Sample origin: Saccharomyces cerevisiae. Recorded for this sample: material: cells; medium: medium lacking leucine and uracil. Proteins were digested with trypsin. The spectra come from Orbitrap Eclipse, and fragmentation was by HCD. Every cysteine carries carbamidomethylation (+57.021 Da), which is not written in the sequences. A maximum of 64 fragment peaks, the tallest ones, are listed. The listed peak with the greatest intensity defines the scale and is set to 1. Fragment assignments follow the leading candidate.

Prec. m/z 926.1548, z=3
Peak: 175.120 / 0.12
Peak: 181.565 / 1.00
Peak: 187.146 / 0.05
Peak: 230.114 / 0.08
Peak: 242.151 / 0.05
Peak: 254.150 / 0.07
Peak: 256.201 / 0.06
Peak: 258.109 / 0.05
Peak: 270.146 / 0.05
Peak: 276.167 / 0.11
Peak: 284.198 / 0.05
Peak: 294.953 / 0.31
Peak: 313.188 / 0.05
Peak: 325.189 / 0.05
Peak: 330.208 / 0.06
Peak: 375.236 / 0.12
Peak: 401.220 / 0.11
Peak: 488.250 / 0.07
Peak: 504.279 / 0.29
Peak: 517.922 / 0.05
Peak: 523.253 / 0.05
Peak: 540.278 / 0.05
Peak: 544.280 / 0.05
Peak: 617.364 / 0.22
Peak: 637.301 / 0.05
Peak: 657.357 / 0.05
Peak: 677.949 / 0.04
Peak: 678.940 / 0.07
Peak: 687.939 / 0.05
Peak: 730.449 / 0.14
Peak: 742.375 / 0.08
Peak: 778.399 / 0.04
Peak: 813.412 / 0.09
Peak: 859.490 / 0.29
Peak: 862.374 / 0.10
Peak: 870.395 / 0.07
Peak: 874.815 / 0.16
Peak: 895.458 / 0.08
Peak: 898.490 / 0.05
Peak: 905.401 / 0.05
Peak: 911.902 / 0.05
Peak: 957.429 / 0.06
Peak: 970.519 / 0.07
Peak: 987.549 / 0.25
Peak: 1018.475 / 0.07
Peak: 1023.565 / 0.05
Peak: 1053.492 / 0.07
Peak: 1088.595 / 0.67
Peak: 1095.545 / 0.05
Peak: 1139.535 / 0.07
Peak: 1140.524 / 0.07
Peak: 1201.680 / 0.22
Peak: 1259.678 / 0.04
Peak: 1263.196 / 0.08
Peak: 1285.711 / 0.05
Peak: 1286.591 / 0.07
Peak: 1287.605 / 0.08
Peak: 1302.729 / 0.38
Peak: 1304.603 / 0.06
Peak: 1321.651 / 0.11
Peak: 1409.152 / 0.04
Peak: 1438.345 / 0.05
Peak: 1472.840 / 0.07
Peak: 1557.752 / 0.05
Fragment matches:
175.120	y1
230.114	internal TQ
258.109	internal QE
276.167	y2
325.189	internal GPK(ac)
375.236	y3
504.279	y4
523.253	b5-NH3
540.278	b5
617.364	y5
637.301	b6-NH3
730.449	y6
859.490	y7
870.395	b8
895.458	b16++
957.429	b9
970.519	y8-NH3
987.549	y8
1053.492	b10-NH3
1088.595	y9
1139.535	b11-H2O
1140.524	b11-NH3
1201.680	y10
1285.711	y11-NH3
1302.729	y11
1304.603	b12
1472.840	y12
1557.752	b14-H2O
Candidate sequences:
- TNGPK(ac)NTDSLSFK(ac)TITQELLEVTR, more likely than not
Observed mass: 2775.443 Da